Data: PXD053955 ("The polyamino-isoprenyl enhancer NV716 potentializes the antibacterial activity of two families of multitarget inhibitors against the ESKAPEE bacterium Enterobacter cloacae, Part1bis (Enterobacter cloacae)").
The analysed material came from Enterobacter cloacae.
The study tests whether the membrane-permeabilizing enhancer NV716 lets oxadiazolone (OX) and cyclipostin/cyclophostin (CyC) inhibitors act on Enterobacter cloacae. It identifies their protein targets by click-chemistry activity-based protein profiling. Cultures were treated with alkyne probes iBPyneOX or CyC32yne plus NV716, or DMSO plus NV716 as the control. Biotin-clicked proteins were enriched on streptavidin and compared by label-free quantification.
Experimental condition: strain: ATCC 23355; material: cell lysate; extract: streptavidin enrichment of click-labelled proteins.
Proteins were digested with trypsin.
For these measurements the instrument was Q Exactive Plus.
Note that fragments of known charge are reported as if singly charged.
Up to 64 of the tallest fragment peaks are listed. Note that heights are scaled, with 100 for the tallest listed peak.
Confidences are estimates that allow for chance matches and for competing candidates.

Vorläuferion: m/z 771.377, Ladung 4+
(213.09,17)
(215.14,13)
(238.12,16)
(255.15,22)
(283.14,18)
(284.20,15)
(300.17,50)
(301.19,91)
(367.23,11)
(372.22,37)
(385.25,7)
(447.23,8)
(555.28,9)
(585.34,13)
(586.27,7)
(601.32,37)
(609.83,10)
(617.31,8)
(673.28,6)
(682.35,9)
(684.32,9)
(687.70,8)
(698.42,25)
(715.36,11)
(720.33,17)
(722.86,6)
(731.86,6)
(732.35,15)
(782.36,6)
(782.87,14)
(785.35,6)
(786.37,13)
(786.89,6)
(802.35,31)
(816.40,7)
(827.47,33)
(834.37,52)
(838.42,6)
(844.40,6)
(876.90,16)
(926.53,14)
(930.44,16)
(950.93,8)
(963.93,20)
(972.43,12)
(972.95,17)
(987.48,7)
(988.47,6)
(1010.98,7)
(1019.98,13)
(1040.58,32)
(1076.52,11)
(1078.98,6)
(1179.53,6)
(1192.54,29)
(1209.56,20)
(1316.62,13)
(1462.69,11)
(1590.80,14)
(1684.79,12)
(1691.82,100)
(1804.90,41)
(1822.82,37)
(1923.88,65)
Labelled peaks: 301.19 y3 | 372.22 y4 | 585.34 y6 | 698.42 y7 | 827.47 y8 | 926.53 y9 | 1040.58 y10 | 586.27 b9^2+ | 1684.79 b14 | 972.43 b17^2+ | 1078.98 b19^2+ | 684.32 b11-H2O^2+ | 834.37 b14-NH3^2+ | 963.93 b17-NH3^2+
Candidate sequences:
- K[Carbamyl]NHKEEM[Oxidation]SQLTGQNSGDVNVEINVAPGK (doubtful, 25%)
- KNHK[Carbamyl]EEM[Oxidation]SQLTGQNSGDVNVEINVAPGK (doubtful, 10%)
Observed mass: 3081.479 Da